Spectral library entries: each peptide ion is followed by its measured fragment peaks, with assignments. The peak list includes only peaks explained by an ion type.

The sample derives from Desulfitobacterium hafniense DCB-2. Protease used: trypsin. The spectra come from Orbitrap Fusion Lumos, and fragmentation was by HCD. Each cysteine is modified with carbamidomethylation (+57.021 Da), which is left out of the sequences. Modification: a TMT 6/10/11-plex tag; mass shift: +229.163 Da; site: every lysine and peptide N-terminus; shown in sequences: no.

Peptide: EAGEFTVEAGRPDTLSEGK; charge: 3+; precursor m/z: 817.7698
230.172 100 tag ion
314.137 8 internal-PDT
331.221 23 a1
359.216 26 b1
376.279 36 y1
433.301 39 y2
487.274 13 b3
562.345 10 y3
616.320 44 b4
649.376 26 y4
680.380 19 y11++
762.463 10 y5
763.388 27 b5
794.900 31 b13++
846.427 11 b6-H2O
863.510 29 y6
864.435 31 b6
918.495 11 y15++
963.508 14 b7
1075.592 32 y8
1092.551 15 b8
Confidence in the match: 99%

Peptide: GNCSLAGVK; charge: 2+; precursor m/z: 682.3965
230.171 100 tag ion
259.198 6 a1
275.082 6 internal-NC
287.193 17 b1
373.242 11 a2
376.278 54 y1
401.237 24 b2
475.348 13 y2
532.369 43 y3
533.274 31 a3
561.269 26 b3
603.407 38 y4
620.306 34 a4
630.291 8 b4-H2O
648.302 52 b4
716.491 12 y5
733.391 43 a5
743.375 5 b5-H2O
761.386 49 b5
803.523 12 y6
804.429 13 a6
832.423 41 b6
861.451 4 a7
889.445 50 b7
960.520 15 a8
963.555 6 y7
988.514 15 b8
Confidence in the match: 99%

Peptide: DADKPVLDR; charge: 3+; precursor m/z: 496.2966
158.094 11 y1-NH3
169.135 6 internal-PV-CO
175.121 100 y1
197.130 6 internal-PV
230.172 39 tag ion
273.122 11 y2-NH3
345.201 19 b1
386.207 5 y3-NH3
416.239 7 b2
444.768 45 b4++
478.813 38 y6++
493.295 6 b5++
531.267 58 b3
542.830 25 b6++
571.846 21 y8++
599.359 17 y5
656.883 26 b8++
657.387 40 b8++ iso1
Confidence in the match: 99%